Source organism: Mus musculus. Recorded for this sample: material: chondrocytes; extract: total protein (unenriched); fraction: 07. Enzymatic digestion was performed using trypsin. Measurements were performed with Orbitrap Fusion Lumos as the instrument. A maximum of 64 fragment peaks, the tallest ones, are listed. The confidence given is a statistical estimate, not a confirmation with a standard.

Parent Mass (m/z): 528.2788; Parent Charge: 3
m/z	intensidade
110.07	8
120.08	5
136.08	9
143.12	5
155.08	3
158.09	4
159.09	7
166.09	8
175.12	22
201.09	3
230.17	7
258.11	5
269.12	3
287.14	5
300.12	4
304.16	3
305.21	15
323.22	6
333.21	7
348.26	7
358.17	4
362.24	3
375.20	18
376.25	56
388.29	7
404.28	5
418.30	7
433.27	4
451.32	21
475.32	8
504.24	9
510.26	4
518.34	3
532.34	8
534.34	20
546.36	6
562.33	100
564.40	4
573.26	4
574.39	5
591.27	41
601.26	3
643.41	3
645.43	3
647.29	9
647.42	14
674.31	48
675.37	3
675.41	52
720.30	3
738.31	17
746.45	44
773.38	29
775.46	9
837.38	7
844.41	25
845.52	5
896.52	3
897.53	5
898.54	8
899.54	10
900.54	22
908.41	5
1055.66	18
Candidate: (tmtpro)-AWIAVM(ox)SEAER
Reliability: 0.99
Monoisotopic mass: 1581.8146 Da | Explained intensity: 69% | Organism: Mus musculus | Observed mass: 1581.815 Da
Matched peaks: 562.33: b2, 376.25: b1, 675.41: b3, 674.31: y6-CH4SO, 746.45: b4, 591.27: y5, 773.38: y7-CH4SO, 844.41: y8-CH4SO, 175.12: y1, 534.34: a2, 375.20: y3, 738.31: y6, 305.21: cleaved tag, 647.42: a3, 504.24: y4, 159.09: imm(W), 348.26: a1, 837.38: y7, 287.14: y2-NH3, 908.41: y8, 845.52: b5, 158.09: y1-NH3, 573.26: y5-H2O, 358.17: y3-NH3, 201.09: internal-EA, 720.30: y6-H2O, 304.16: y2